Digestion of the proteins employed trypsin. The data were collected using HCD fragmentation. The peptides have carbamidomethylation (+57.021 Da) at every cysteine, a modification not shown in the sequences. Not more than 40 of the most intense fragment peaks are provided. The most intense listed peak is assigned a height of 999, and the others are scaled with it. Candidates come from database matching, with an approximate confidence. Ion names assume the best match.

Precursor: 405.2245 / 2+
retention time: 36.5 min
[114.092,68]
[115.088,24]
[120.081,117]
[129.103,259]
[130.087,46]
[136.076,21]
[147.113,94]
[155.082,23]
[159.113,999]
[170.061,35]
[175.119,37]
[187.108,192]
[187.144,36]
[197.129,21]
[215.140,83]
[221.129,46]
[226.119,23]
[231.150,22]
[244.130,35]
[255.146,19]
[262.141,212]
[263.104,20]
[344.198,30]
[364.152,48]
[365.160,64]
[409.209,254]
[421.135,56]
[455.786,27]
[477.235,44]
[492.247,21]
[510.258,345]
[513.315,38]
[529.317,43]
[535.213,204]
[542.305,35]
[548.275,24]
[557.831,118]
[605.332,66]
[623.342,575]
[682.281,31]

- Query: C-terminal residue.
  Lysine, symbol K.

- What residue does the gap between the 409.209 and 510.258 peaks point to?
  A gap of 101.049 fits threonine (T), residue mass 101.048.

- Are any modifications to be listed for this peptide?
  Nope.

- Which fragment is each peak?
    120.08 imm(F)
  129.10 y1-H2O
  130.09 y1-NH3
  147.11 y1
  159.11 a2
  187.11 b2
  187.14 internal IT-CO
  197.13 internal IT-H2O
  215.14 internal IT
  244.13 y2-H2O
  262.14 y2
  263.10 internal FD
  364.15 internal TFD
  409.21 y3
  477.24 internal ITFD
  492.25 y4-H2O
  510.26 y4
  605.33 y5-H2O
  623.34 y5

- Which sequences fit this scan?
  #1 SVITFDK: 99%